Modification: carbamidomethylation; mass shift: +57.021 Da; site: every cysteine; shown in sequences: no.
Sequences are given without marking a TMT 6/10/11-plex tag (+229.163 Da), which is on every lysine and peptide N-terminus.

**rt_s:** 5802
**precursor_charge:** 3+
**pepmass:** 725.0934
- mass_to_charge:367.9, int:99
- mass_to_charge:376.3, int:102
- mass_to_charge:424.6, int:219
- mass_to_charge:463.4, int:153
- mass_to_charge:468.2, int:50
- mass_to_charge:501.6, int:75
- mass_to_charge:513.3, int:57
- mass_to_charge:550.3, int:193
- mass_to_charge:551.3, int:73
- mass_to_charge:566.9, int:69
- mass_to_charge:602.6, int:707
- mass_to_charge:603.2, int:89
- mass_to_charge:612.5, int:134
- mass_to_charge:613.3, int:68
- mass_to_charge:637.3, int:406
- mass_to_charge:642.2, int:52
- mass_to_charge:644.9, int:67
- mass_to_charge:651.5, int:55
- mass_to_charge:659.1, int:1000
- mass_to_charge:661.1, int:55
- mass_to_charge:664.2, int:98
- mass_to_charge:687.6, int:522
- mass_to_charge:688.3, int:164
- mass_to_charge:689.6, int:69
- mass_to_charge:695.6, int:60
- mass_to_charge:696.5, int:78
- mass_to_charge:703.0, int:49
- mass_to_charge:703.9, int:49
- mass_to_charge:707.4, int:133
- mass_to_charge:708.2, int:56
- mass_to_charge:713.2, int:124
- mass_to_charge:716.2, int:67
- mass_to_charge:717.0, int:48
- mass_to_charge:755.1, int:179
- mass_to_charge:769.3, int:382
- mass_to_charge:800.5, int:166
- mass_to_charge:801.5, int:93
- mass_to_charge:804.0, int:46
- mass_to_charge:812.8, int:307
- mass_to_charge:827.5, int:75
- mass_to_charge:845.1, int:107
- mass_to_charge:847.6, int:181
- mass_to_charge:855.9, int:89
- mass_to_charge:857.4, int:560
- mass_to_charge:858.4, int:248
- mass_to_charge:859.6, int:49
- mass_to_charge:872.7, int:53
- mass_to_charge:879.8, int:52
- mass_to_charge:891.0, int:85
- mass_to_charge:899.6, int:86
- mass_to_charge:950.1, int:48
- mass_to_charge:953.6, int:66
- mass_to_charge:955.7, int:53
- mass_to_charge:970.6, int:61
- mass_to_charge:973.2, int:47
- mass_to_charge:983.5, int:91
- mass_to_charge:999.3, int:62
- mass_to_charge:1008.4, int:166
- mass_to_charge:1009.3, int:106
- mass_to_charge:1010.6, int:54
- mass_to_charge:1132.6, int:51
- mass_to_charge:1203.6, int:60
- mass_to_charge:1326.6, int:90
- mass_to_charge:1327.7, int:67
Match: KFLPGMAIGYSSSK
ID confidence: 99%
Formula: C92[13C]12H168N19[15N]3O25S; Bonds covered: 10 of 13; Source protein: Spermidine synthase (SRM, P19623); Protein positions: 135-148; Neutral mass: 2172.258 Da
Peaks accounted for: b2 2+ 367.9, y1 376.3, b3 2+ 424.6, y2 463.4, y3 550.3, y3 isotope 551.3, b6 2+ 566.9, b7 2+ 602.6, y4 637.3, b8 2+ 659.1, y11 2+ 664.2, b9 2+ 687.6, b10 2+ 769.3, y5 800.5, y5 isotope 801.5, b11 2+ 812.8, b3 847.6, b12 2+ 855.9, y6 857.4, y6 isotope 858.4, b13 2+ 899.6, y7-NH3 953.6, y7 970.6, b6 1132.6, b7 1203.6, y11 1326.6, y11 isotope 1327.7

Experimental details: The sample was sourced from Homo sapiens. The sample: fraction: 18. The peptides come from proteins digested with trypsin. Acquisition details: instrument Orbitrap Fusion Lumos, fragmentation CID. Fragment tolerance: 0.5 m/z.